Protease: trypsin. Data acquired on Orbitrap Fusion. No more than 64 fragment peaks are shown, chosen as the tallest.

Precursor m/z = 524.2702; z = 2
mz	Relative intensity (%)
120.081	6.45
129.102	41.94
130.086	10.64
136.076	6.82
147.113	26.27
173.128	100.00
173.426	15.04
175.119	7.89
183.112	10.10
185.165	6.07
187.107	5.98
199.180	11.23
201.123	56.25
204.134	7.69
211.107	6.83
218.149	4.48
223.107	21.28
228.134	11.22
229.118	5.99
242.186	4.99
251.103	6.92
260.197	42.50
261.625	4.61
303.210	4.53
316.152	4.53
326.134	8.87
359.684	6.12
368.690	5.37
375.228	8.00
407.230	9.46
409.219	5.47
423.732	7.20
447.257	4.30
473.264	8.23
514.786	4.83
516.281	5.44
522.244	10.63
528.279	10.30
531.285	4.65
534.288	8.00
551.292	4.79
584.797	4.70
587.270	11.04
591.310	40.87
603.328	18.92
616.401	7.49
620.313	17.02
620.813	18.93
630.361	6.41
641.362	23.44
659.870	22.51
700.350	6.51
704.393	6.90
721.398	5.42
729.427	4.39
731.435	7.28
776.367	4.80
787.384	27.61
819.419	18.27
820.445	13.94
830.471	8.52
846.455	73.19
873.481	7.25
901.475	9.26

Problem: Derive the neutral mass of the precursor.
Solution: It is 1046.526 Da, since (m/z − 1.00728) × 2 gives that value.

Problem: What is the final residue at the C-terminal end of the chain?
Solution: K, that is, lysine.

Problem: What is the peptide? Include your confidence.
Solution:
  EVDLGSGSVGK	0.99

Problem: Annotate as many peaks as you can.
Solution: 147.113 y1 | 204.134 y2 | 447.257 y5 | 534.288 y6 | 591.310 y7 | 704.393 y8 | 819.419 y9 | 229.118 b2 | 129.102 y1-H2O | 130.086 y1-NH3 | 187.107 y2-NH3 | 516.281 y6-H2O | 211.107 b2-H2O | 326.134 b3-H2O | 201.123 a2 | 316.152 a3
Another precursor seems to contribute: TVDDLKDLK (2+, m/z 523.79): 260.197 y2 | 616.401 y5 | 731.435 y6 | 787.384 b7 | 846.455 y7